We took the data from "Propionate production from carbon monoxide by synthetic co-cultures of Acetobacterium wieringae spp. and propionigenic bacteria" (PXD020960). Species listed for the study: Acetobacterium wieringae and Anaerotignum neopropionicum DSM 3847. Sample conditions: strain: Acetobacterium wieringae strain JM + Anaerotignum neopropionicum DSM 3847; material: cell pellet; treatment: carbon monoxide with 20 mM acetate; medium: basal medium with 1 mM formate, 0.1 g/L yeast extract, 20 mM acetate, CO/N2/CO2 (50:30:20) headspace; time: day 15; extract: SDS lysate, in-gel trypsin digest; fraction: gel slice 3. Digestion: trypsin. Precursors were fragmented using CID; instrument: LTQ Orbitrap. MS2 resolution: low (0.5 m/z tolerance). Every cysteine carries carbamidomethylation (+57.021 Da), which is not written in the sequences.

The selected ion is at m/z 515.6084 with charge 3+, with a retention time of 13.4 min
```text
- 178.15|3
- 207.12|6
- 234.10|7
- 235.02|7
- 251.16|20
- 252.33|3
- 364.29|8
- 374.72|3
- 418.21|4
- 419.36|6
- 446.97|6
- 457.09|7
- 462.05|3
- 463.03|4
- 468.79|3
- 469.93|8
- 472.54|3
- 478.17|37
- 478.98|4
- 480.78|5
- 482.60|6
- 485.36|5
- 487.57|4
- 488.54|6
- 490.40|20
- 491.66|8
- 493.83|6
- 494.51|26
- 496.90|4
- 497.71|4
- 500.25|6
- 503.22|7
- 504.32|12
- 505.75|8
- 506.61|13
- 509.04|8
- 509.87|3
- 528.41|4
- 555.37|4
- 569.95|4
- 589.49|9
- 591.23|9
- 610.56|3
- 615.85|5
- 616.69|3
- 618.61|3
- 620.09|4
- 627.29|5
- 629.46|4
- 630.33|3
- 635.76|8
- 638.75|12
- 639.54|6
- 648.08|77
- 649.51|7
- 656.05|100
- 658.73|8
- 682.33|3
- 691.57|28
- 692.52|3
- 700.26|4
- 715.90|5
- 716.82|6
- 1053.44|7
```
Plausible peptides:
#1 LHIKTESM(ox)VASGQK - very high
Calculated mass: 1543.8028 Da; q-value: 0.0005; Observed mass: 1543.803 Da
Peaks accounted for: 648.08 is y12++; 478.17 is y13+++; 251.16 is b2; 490.40 is y5; 638.75 is y12-H2O++; 591.23 is y11++; 589.49 is y6; 364.29 is b3; 1053.44 is y10; 419.36 is y4; 528.41 is b9++